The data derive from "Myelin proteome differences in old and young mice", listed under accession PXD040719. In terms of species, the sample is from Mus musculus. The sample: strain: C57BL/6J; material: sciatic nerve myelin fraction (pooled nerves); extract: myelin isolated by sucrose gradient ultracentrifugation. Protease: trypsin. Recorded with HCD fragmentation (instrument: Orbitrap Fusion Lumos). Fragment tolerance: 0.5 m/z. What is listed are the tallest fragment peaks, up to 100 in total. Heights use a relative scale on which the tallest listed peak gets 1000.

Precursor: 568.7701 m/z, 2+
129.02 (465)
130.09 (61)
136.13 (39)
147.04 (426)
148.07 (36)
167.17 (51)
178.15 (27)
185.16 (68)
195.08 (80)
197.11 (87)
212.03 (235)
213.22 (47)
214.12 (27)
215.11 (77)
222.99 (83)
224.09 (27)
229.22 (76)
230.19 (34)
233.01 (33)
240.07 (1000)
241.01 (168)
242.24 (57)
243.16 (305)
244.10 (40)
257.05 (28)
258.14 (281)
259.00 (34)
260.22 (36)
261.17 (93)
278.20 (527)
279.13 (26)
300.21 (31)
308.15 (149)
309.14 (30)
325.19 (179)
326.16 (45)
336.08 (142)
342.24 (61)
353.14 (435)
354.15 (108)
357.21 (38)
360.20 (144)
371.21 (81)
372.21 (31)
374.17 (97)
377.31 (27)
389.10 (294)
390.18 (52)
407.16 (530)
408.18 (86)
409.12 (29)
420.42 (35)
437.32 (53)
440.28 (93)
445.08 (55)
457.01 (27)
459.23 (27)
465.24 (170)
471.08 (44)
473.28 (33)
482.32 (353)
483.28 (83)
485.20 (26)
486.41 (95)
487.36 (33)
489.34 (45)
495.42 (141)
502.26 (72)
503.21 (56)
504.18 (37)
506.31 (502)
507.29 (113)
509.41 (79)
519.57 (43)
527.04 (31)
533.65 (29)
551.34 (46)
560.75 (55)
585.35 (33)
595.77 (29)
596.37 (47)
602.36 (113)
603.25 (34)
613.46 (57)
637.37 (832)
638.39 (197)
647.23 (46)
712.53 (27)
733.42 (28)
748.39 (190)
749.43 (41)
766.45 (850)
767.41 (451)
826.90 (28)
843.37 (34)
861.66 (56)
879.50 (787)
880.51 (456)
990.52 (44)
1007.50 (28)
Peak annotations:
ion	m/z
y_1 +K	147.04
y_2 +M	278.20
y_3 +E	407.16
y_4 +V	506.31
y_5 +M	637.37
y_6 +E	766.45
y_7 +L	879.50
y_7^2+	440.28
y_8 +Q	1007.50
b_2 +EQ	258.14
b_3 +L	371.21
y_2-18	260.22
y_2-17	261.17
y_6-18	748.39
y_8-18^2+	495.42
b_2-18	240.07
b_3-18	353.14
b_4-18	482.32
y_3 13C	408.18
y_4 13C	507.29
y_5 13C	638.39
y_6 13C	767.41
y_7 13C	880.51
Leading candidate: EQLEMVEMK 0.99
Modifications: none | Chemical formula: C47H81N11O17S2 | Error: +0.3 ppm | Backbone bonds with an ion: 8 of 8 | Protein: Periaxin (Prx, O55103) | Organism: Mus musculus | Measured neutral mass: 1135.526 Da